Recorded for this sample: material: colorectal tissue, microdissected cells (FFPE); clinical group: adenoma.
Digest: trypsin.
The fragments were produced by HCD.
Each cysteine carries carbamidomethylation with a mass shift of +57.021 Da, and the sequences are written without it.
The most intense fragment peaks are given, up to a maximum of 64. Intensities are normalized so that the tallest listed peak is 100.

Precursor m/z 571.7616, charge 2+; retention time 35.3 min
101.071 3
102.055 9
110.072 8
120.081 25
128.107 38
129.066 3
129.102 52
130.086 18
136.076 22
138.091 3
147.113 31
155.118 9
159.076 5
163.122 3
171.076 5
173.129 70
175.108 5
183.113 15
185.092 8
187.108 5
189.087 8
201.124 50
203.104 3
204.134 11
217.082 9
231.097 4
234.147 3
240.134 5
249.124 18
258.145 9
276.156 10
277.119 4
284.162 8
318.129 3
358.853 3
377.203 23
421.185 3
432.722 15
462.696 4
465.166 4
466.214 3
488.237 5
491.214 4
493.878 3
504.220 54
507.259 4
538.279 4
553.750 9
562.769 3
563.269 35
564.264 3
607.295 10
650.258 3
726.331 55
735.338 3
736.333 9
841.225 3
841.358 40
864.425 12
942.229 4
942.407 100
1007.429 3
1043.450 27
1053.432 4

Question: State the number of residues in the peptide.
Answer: The peptide is 10 residues long.

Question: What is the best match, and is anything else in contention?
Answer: VTTDYGETEK - 90%

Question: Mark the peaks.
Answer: 102.055 Imm-E | 129.102 y1-H2O | 130.086 y1-NH3 | 136.076 Imm-Y | 147.113 y1 | 173.129 a2 | 175.108 int. TT-CO | 183.113 b2-H2O | 185.092 int. TT-H2O | 189.087 int. TD-CO | 201.124 b2 | 203.104 int. TT | 217.082 int. TD | 231.097 int. ET | 258.145 y2-H2O | 276.156 y2 | 284.162 b3-H2O | 318.129 int. TTD | 377.203 y3 | 421.185 y7^2 | 462.696 y8-H2O^2 | 465.166 int. DYGE | 488.237 y4-H2O | 563.269 y5 | 726.331 y6 | 841.358 y7 | 942.407 y8 | 1043.450 y9

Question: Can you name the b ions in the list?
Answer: b2.